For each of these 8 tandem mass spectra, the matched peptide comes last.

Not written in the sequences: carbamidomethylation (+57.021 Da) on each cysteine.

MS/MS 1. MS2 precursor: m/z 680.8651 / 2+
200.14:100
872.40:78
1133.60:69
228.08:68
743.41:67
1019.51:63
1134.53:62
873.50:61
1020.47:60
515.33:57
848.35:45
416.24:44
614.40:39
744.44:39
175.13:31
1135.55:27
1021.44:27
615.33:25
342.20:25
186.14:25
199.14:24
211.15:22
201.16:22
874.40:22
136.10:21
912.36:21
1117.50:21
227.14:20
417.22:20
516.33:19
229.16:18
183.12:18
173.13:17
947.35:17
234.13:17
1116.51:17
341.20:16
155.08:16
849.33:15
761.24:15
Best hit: NLNFEEVVGAIR (confidence 0.99)
Identified fragments: 175.13 [y(1)], 200.14 [a(2)], 211.15 [b(2)-NH3], 228.08 [b(2)], 341.20 [y(3)-H2O], 342.20 [b(3)], 416.24 [y(4)], 515.33 [y(5)], 516.33 [y(5) isotope], 614.40 [y(6)], 743.41 [y(7)], 744.44 [y(7) isotope], 872.40 [y(8)], 1019.51 [y(9)], 1116.51 [y(10)-NH3], 1133.60 [y(10)], 1134.53 [y(10) isotope]

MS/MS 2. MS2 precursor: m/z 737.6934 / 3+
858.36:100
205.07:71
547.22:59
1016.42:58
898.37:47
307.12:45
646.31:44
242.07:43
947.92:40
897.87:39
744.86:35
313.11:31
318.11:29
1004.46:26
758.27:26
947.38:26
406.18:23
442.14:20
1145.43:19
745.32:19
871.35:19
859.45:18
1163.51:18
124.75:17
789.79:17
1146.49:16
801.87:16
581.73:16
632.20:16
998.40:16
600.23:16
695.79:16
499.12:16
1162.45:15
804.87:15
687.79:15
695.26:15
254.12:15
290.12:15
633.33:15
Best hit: GM(ox)IVGEHNRPQDLDLNVCK (confidence 0.90)
Identified fragments: 205.07 [b(2)], 290.12 [a(3) or y(2)-NH3], 307.12 [y(2)], 318.11 [b(3)], 406.18 [y(3)], 632.20 [y(16)+++], 789.79 [b(14)++], 804.87 [y(13)++], 898.37 [y(15)++], 947.92 [y(16)++], 1004.46 [y(17)++]

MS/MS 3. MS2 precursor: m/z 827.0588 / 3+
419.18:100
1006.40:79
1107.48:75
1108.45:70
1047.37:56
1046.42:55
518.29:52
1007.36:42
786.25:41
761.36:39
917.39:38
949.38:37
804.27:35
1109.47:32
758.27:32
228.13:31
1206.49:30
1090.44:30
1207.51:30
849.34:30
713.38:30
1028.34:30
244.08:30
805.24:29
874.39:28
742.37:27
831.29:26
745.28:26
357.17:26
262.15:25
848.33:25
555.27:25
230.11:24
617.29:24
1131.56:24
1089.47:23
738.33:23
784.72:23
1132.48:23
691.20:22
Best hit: DGEGATCLIEVQVTGTSNEVSANK (confidence 0.99)
Identified fragments: 244.08 [y(2)-NH3], 419.18 [y(4)], 518.29 [y(5)], 691.20 [b(7)], 761.36 [y(7)], 786.25 [b(8)-H2O], 804.27 [b(8)], 831.29 [y(8)-NH3], 848.33 [y(8)], 917.39 [b(9)], 949.38 [y(9)], 1006.40 [y(10)], 1007.36 [y(10) isotope], 1028.34 [b(10)-H2O], 1046.42 [b(10)], 1089.47 [y(21)++ or y(11)-H2O], 1090.44 [y(11)-NH3], 1107.48 [y(11)], 1206.49 [y(12)]

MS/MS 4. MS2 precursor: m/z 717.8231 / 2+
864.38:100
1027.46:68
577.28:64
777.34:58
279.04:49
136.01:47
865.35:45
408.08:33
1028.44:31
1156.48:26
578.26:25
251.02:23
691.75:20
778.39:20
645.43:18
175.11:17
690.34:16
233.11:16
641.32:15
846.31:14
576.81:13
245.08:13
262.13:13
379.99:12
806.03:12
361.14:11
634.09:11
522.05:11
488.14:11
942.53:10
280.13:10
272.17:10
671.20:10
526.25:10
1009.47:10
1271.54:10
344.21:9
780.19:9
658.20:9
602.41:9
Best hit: YDEYSSISEVSR (confidence 0.99)
Identified fragments: 175.11 [y(1)], 245.08 [y(2)-NH3], 251.02 [a(2)], 262.13 [y(2)], 279.04 [b(2)], 344.21 [y(3)-NH3], 361.14 [y(3)], 408.08 [b(3)], 577.28 [y(5)], 578.26 [y(5) isotope], 658.20 [b(5)], 690.34 [y(6)], 777.34 [y(7)], 778.39 [y(7) isotope], 846.31 [y(8)-H2O], 864.38 [y(8)], 865.35 [y(8) isotope], 1009.47 [y(9)-H2O], 1027.46 [y(9)], 1028.44 [y(9) isotope], 1156.48 [y(10)], 1271.54 [y(11)]

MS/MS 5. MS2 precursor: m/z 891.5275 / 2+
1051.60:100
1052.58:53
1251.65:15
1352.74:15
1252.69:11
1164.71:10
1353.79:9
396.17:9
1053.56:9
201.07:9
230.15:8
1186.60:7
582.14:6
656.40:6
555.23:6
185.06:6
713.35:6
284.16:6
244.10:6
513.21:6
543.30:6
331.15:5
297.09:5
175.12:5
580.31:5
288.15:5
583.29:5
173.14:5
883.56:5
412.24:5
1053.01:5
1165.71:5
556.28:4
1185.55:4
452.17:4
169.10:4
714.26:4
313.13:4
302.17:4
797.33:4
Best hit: SLTQTSLPAQVLALALR (confidence 0.99)
Identified fragments: 173.14 [a(2)], 175.12 [y(1)], 201.07 [b(2)], 284.16 [b(3)-H2O], 288.15 [y(2)], 302.17 [b(3)], 412.24 [b(4)-H2O], 513.21 [b(5)-H2O], 543.30 [y(5)], 656.40 [y(6)], 713.35 [b(7)-H2O], 883.56 [y(8)], 1051.60 [y(10)], 1052.58 [y(10) isotope], 1164.71 [y(11)], 1165.71 [y(11) isotope], 1251.65 [y(12)], 1252.69 [y(12) isotope], 1352.74 [y(13)], 1353.79 [y(13) isotope]

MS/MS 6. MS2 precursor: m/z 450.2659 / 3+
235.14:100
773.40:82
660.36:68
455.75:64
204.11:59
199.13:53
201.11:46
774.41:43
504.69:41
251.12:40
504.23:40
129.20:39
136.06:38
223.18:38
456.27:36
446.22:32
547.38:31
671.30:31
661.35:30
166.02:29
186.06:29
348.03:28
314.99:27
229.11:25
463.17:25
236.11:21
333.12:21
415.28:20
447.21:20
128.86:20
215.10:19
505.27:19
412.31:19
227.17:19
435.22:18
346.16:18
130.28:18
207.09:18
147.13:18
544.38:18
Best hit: IIDPHIITLEGK (confidence 0.99)
Identified fragments: 147.13 [y(1)], 186.06 [y(2)-H2O], 199.13 [a(2)], 204.11 [y(2)], 227.17 [b(2)], 333.12 [y(3)], 446.22 [y(4)], 455.75 [y(8)++], 504.69 [y(9)++], 547.38 [y(5)], 660.36 [y(6)], 661.35 [y(6) isotope], 773.40 [y(7)], 774.41 [y(7) isotope]

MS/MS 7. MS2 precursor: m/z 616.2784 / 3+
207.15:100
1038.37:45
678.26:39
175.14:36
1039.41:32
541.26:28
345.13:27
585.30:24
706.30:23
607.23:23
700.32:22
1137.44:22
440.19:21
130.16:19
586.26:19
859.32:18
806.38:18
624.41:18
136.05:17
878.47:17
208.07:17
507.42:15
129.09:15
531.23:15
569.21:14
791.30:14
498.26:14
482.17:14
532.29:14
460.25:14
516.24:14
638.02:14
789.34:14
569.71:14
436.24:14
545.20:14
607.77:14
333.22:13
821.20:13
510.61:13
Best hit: SFDSCLVCTVHAHDAK (confidence 0.99)
Identified fragments: 129.09 [y(1)-H2O], 207.15 [a(2)], 333.22 [y(3)], 440.19 [y(8)++], 541.26 [y(5)], 569.21 [y(10)++], 585.30 [b(10)++], 678.26 [y(6)], 706.30 [y(12)++], 791.30 [b(7)-H2O], 806.38 [b(14)-H2O++], 878.47 [y(8)], 1038.37 [y(9)], 1039.41 [y(9) isotope], 1137.44 [y(10)]

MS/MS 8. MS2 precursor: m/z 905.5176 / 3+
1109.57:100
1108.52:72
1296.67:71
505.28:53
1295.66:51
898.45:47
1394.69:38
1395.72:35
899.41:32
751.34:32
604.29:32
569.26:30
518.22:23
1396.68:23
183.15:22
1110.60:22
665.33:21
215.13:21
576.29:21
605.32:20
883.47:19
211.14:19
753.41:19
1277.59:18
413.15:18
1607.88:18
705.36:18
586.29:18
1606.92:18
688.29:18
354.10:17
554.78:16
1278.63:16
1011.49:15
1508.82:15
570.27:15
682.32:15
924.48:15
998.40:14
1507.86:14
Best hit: ELEELIRPISDVIVPIFFVTVGTK (confidence 0.90)
Identified fragments: 215.13 [a(2)], 354.10 [b(3)-H2O], 505.28 [y(5)], 554.78 [y(10)++], 586.29 [y(6)-H2O or a(5)], 604.29 [y(6)], 751.34 [y(7)], 883.47 [b(7)], 898.45 [y(8)], 899.41 [y(8) isotope], 1011.49 [y(9)], 1108.52 [y(10)], 1277.59 [b(11)-H2O], 1295.66 [b(11)], 1394.69 [b(12)], 1395.72 [b(12) isotope], 1507.86 [b(13)], 1508.82 [b(13) isotope], 1606.92 [b(14)], 1607.88 [b(14) isotope]

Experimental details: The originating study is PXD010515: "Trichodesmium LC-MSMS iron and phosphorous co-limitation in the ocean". The sample material stems from Trichodesmium erythraeum IMS101. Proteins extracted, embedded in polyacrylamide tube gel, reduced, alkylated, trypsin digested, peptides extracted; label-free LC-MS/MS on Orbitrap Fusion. Sample details: strain: IMS101. The protein sample was treated with trypsin for digestion. Source instrument: Orbitrap Fusion. Fragment m/z values are accurate only to about 0.5.